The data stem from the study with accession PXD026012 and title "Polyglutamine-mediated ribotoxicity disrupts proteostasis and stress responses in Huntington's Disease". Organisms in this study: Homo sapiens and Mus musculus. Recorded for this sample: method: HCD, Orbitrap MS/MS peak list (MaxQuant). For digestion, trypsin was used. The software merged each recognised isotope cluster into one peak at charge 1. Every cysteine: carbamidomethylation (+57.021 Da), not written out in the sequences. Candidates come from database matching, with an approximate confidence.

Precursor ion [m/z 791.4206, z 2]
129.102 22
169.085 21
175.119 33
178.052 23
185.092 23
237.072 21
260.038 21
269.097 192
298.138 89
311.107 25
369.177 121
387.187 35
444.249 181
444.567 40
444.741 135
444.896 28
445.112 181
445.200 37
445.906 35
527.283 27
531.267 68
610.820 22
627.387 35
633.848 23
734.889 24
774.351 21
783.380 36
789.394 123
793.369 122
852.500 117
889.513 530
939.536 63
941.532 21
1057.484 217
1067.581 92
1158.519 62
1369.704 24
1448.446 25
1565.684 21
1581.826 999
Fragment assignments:
175.119: y1
298.138: b3-H2O
369.177: b4-H2O
387.187: b4
627.387: y6
633.848: y12²⁺
734.889: y14²⁺
852.500: y8
939.536: y9
1067.581: y10
1581.826: p
Candidate peptides: {"[+42.0106]-ATTAQQSPQPVAGKR": "99%"}
Chemical formula: C66H112N22O23
Calculated monoisotopic mass: 1580.8271 Da
Precursor error: -0.3 ppm
Share of listed intensity explained: 41%
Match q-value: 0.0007